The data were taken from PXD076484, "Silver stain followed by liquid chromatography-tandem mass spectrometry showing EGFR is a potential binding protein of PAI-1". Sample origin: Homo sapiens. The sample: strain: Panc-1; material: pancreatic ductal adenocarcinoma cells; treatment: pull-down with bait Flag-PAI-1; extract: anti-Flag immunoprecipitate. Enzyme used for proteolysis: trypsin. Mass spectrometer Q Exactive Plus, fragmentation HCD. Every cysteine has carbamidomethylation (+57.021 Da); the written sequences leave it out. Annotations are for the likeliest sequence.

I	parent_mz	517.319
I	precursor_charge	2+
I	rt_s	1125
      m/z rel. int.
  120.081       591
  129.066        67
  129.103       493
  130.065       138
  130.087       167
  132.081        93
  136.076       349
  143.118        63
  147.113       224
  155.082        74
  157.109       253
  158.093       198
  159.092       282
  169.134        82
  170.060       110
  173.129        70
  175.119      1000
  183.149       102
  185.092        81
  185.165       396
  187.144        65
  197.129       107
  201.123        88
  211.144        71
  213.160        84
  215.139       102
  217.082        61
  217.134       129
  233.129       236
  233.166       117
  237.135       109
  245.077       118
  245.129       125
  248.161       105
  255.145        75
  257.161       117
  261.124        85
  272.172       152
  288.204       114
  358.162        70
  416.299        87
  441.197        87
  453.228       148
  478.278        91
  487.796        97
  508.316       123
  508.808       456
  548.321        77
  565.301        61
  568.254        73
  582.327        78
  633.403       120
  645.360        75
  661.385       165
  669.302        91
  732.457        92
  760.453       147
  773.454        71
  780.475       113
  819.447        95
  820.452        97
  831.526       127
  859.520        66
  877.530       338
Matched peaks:
ion	m/z
y1+	175.119
y5+	633.403
y6+	780.475
y7+	877.530
b5+	661.385
b6+	760.453
b7+	859.520
y1-H2O+	157.109
y1-NH3+	158.093
y2-NH3+	257.161
b2-NH3+	237.135
a6+	732.457
a7+	831.526
prec-H2O++	508.316
prec-NH3++	508.808
F immonium	120.081
Possible sequences:
* RPFLFVVR	99%
Calculated mass: 1032.6233 Da; Explained intensity: 40%; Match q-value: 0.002; Neutral mass: 1032.623 Da